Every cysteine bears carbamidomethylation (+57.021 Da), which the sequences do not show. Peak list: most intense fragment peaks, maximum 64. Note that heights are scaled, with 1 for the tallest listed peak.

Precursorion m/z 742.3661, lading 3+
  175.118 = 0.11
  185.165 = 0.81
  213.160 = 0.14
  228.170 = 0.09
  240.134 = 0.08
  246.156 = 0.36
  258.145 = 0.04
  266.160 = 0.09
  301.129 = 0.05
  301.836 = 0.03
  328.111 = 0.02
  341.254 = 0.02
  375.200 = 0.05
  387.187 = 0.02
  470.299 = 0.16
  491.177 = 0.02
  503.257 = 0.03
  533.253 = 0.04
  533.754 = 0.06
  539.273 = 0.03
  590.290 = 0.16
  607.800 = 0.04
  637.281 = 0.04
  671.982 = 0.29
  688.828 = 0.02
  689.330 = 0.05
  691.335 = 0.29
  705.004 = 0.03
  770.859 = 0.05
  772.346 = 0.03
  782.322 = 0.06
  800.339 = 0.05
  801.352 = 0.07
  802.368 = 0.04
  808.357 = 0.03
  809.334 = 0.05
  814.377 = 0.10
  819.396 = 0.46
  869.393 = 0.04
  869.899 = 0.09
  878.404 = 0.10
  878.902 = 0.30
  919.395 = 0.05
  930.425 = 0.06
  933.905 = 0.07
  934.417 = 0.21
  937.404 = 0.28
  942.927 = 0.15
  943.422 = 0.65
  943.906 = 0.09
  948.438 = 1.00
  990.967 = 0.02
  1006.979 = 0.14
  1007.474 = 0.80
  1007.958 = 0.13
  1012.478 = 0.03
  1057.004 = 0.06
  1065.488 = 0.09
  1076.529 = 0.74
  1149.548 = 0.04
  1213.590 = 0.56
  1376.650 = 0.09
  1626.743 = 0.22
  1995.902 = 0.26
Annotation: {"y1 +R": 175.118, "y2 +A": 246.156, "y3 +E": 375.200, "y4 +Q": 503.257, "y5 +S": 590.290, "y6 +T": 691.335, "y7 +Q": 819.396, "y8 +E": 948.438, "y9 +K": 1076.529, "y10 +H": 1213.590, "y11 +Y": 1376.650, "y11 2+": 688.828, "y13 +SY": 1626.743, "y14 2+ +E": 878.404, "y15 2+ +E": 942.927, "y16 2+ +K": 1006.979, "b2 +LV": 213.160, "b3 +K": 341.254, "b4 +E": 470.299, "b9": 1149.548, "y7-NH3": 802.368, "y8-H2O": 930.425, "y14-H2O 2+": 869.393, "y14-NH3 2+": 869.899, "y15-H2O 2+": 933.905, "y15-NH3 2+": 934.417, "y16-NH3": 1995.902, "a2": 185.165, "int VK": 228.170, "int KE-H2O": 240.134, "int KE": 258.145, "int HK": 266.160, "int YH": 301.129, "int KEE": 387.187}
Best match: LVKEESYYHKEQTSQEAR
P(correct): 99%
Not ruled out: none
PTMs: none; Chemical formula: C96H149N27O34; Theoretical neutral mass: 2224.0760 Da; Explained intensity: 65%; Protein: Tubulin-specific chaperone A (SMACR_04584, A0A8S9A5S3); Residues: 17-34; Taxon: Sordaria macrospora; Order not shown by the fragments: L1-V2, S6-Y7

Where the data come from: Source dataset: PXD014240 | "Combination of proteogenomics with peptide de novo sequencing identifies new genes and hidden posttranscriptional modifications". The sample is from Sordaria macrospora. Experimental condition: strain: R19027 (wild type); genotype: wild type; genome: PRJNA391581; material: mycelium; time: 7 days; medium: BMM liquid medium; method: trypsin digestion, pH 8. The protease here was trypsin.